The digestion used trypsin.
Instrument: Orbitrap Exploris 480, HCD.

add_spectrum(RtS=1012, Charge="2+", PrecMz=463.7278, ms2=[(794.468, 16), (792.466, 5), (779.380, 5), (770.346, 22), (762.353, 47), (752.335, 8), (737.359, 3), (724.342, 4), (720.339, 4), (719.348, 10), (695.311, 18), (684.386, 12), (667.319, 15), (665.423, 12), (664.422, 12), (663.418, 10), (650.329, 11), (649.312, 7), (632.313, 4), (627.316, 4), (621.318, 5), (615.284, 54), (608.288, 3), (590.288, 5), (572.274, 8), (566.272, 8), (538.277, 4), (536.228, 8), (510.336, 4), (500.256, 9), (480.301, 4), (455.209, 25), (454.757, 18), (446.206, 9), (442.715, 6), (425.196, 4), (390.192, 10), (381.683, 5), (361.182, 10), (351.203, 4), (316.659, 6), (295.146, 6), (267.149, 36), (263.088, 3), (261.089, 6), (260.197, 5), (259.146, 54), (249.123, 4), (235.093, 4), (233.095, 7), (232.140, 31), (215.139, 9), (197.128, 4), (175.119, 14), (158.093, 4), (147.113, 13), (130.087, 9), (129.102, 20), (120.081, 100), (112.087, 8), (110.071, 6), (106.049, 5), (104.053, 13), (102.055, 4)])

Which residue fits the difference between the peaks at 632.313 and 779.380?
The step is 147.067; phenylalanine (F) has residue mass 147.068 and matches it.

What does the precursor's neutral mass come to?
By the relation M = (m/z − 1.00728) × 2, M is 925.441 Da.

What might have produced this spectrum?
FFDREGR
Assignment confidence: 0.99

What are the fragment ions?
175.119 y1 +R
232.140 y2 +G
361.182 y3 +E
259.146 y4++ +R
632.313 y5 +D
316.659 y5++
779.380 y6 +F
390.192 y6++
295.146 b2 +FF
566.272 b4 +DR
695.311 b5 +E
752.335 b6 +G
158.093 y1-NH3
500.256 y4-NH3
615.284 y5-NH3
762.353 y6-NH3
381.683 y6-NH3++
267.149 a2
538.277 a4
667.319 a5
724.342 a6
455.209 precursor-NH3++
102.055 imm E
112.087 imm R-NH3
120.081 imm F

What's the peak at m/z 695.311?
m/z 695.311: b5, the first 5 residues (FFDRE), charge 1+.

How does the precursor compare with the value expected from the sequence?
Taking 463.7276 as the calculated m/z, the error equals +0.5 ppm.